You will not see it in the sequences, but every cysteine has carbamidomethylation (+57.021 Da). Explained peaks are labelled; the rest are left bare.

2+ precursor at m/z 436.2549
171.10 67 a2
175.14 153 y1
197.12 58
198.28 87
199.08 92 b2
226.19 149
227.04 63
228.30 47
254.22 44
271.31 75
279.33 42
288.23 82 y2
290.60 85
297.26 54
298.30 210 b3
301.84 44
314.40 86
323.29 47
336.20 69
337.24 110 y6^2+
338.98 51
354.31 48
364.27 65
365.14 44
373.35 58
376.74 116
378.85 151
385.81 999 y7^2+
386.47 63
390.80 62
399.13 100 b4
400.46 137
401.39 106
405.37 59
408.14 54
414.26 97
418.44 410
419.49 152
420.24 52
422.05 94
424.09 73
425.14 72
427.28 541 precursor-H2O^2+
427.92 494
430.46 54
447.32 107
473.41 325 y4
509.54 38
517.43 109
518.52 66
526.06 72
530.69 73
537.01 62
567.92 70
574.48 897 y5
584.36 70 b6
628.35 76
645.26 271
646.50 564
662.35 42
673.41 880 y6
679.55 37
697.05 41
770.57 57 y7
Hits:
1. TPVTNALR: 0.99
Error: +3.4 ppm; Share of listed intensity explained: 47%; Backbone bonds with an ion: 6 of 7; Neutral mass: 870.495 Da; Order not fixed by the main ion series: N5-A6

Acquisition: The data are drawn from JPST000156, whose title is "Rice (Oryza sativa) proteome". Sample source (organism): Oryza sativa. The sample: material: undifferentiated cultured cells; extract: tryptic digest; fraction: IEF fraction 5. Digestion of the proteins employed trypsin. Instrument: LTQ Orbitrap. Fragment masses are of low resolution, good to about 0.5 m/z.